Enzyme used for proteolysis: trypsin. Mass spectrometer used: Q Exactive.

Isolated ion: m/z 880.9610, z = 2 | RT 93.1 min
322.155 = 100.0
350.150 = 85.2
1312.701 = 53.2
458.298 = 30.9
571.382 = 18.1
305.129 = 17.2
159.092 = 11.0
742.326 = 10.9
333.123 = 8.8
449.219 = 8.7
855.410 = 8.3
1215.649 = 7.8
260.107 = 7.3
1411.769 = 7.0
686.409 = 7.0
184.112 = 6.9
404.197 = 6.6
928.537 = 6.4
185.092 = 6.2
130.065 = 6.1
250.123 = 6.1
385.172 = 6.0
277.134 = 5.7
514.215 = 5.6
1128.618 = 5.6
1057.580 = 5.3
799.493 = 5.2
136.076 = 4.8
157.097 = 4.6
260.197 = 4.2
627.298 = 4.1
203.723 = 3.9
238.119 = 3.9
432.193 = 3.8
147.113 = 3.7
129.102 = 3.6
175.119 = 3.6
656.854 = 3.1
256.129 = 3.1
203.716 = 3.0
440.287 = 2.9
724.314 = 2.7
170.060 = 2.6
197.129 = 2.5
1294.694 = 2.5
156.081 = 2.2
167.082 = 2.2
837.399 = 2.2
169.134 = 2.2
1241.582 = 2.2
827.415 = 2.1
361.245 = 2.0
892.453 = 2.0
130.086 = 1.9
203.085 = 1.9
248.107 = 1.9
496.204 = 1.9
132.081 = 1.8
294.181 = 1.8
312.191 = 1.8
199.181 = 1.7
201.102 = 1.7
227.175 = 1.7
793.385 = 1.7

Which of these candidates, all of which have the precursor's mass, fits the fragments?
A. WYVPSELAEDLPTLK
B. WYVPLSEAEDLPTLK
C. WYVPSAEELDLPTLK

Answer: C

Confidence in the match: secure
Ions assigned:
147.113 → y1
260.197 → y2
361.245 → y3
458.298 → y4
571.382 → y5
686.409 → y6
799.493 → y7
928.537 → y8
1057.580 → y9
1128.618 → y10
1215.649 → y11
1312.701 → y12
656.854 → y12²⁺
1411.769 → y13
350.150 → b2
449.219 → b3
129.102 → y1-H2O
130.086 → y1-NH3
440.287 → y4-H2O
1294.694 → y12-H2O
322.155 → a2
157.097 → int PS-CO
167.082 → int PS-H2O
169.134 → int VP-CO
185.092 → int PS
197.129 → int VP
238.119 → int PSA-H2O
256.129 → int PSA
294.181 → int LPT-H2O
312.191 → int LPT
385.172 → int PSAE
514.215 → int PSAEE
627.298 → int PSAEEL
136.076 → imm(Y)
159.092 → imm(W)